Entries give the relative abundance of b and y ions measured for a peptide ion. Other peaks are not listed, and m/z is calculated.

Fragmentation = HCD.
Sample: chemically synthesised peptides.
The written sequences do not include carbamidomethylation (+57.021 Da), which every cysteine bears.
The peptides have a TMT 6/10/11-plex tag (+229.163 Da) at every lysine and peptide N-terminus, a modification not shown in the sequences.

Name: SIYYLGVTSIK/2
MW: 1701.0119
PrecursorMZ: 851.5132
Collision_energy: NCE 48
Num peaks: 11
317.202 100 b1
376.276 27 y1
430.286 54 b2
489.360 5 y2
576.392 5 y3
593.350 37 b3
677.440 4 y4
756.413 13 b4
833.529 2 y6
869.497 3 b5
926.518 4 b6

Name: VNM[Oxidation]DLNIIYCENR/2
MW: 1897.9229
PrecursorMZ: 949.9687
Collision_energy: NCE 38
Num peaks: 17
175.119 54 y1
289.162 69 y2
329.239 100 b1
418.204 10 y3
443.282 51 b2
578.235 21 y4
705.344 15 b4
741.298 28 y5
818.428 5 b5
854.383 21 y6
932.471 18 b6
967.467 10 y7
1045.555 8 b7
1081.510 10 y8
1158.639 3 b8
1194.594 46 y9
1309.620 10 y10

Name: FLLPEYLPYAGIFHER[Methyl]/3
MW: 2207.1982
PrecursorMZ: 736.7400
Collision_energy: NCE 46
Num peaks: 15
189.135 23 y1
318.177 6 y2
377.239 67 b1
455.236 7 y3
490.323 98 b2
602.305 8 y4
603.407 100 b3
700.460 4 b4
715.389 1 y5
772.410 9 y6
829.502 36 b5
843.447 12 y7
992.565 3 b6
1006.510 5 y8
1103.563 10 y9

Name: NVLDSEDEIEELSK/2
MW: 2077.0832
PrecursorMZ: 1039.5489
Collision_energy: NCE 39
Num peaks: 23
344.213 98 b1
376.276 42 y1
443.282 79 b2
463.308 61 y2
556.366 38 b3
576.392 42 y3
671.393 100 b4
705.434 32 y4
758.425 15 b5
834.477 29 y5
887.467 15 b6
947.561 14 y6
1002.494 42 b7
1076.604 22 y7
1131.537 34 b8
1191.631 6 y8
1244.621 13 b9
1320.673 7 y9
1373.663 9 b10
1407.705 18 y10
1502.706 7 b11
1522.732 4 y11
1615.790 3 b12

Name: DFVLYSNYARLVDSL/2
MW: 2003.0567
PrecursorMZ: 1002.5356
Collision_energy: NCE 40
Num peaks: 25
132.102 1 y1
219.134 3 y2
345.197 100 b1
468.761 2 y8^2
492.266 72 b2
591.334 63 b3
702.414 3 y6
704.418 55 b4
729.883 9 b10^2
773.452 4 y7
786.425 2 b11^2
835.959 2 b12^2
867.481 18 b5
893.472 12 b13^2
936.515 9 y8
954.513 8 b6
1050.558 7 y9
1068.556 12 b7
1137.590 7 y10
1231.620 3 b8
1300.653 14 y11
1302.657 2 b9
1413.737 9 y12
1512.806 3 y13
1659.874 4 y14

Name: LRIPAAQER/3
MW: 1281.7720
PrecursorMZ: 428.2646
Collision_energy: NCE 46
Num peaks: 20
175.119 100 y1
250.181 68 b2^2
252.132 3 y4^2
304.162 13 y2
306.723 6 b3^2
336.177 4 y6^2
343.254 57 b1
355.250 9 b4^2
390.768 24 b5^2
426.287 9 b6^2
432.220 11 y3
470.770 1 y8^2
490.316 3 b7^2
499.355 8 b2
503.257 37 y4
574.294 48 y5
671.347 62 y6
780.529 5 b5
784.431 9 y7
851.566 3 b6

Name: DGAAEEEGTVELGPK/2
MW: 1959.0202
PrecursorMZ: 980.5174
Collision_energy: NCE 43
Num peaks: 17
345.197 84 b1
376.276 47 y1
402.219 63 b2
473.256 100 b3
473.328 75 y2
530.350 80 y3
544.293 67 b4
643.434 21 y4
673.335 72 b5
772.477 9 y5
802.378 54 b6
871.545 3 y6
931.421 28 b7
988.442 25 b8
1089.490 16 b9
1188.558 5 b10
1317.601 9 b11

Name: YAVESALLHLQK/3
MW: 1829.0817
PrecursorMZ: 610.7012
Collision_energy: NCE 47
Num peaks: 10
376.276 98 y1
393.234 48 b1
464.271 100 b2
504.334 86 y2
563.339 64 b3
617.418 69 y3
692.382 79 b4
779.414 62 b5
850.451 89 b6
963.535 37 b7

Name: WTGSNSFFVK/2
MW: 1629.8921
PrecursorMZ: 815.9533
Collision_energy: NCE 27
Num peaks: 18
376.276 100 y1
416.250 55 b1
475.344 29 y2
517.297 31 b2
574.319 9 b3
622.413 25 y3
661.351 11 b4
769.481 11 y4
775.394 16 b5
856.513 12 y5
862.426 10 b6
970.556 8 y6
1009.494 16 b7
1057.588 5 y7
1114.609 17 y8
1156.562 17 b8
1215.657 29 y9
1255.631 22 b9

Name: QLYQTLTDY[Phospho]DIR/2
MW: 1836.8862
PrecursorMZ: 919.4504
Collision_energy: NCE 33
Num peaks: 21
175.119 18 y1
288.203 100 y2
358.229 32 b1
403.230 2 y3
471.313 22 b2
634.376 16 b3
646.260 22 y4
761.287 3 y5
762.435 15 b4
862.334 6 y6
863.482 10 b5
975.418 4 y7
976.567 8 b6
1076.466 6 y8
1077.614 4 b7
1192.641 11 b8
1204.525 1 y9
1367.588 8 y10
1480.672 6 y11
1550.698 19 b10
1663.782 4 b11

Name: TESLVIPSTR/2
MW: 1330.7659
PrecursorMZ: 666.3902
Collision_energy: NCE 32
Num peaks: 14
175.119 41 y1
276.167 6 y2
331.218 17 b1
363.199 2 y3
460.251 59 y4
547.292 22 b3
573.336 15 y5
660.377 57 b4
672.404 13 y6
759.445 100 b5
785.488 11 y7
872.520 98 y8
1001.563 20 y9
1056.614 2 b8

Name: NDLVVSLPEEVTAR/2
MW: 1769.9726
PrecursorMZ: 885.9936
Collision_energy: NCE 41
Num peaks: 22
175.119 30 y1
246.156 6 y2
344.213 16 b1
347.204 7 y3
446.272 20 y4
459.240 100 b2
572.324 55 b3
575.315 18 y5
671.393 49 b4
704.357 2 y6
770.461 23 b5
801.410 23 y7
857.493 25 b6
914.494 7 y8
970.577 9 b7
1001.526 20 y9
1100.595 23 y10
1196.672 1 b9
1199.663 14 y11
1312.747 21 y12
1325.715 2 b10
1427.774 5 y13

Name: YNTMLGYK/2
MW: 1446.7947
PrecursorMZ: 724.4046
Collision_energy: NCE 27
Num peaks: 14
376.276 93 y1
393.234 78 b1
507.276 30 b2
539.339 22 y2
596.361 100 y3
608.324 44 b3
709.445 53 y4
739.365 60 b4
840.485 34 y5
852.449 52 b5
909.470 17 b6
941.533 32 y6
1055.576 36 y7
1072.533 24 b7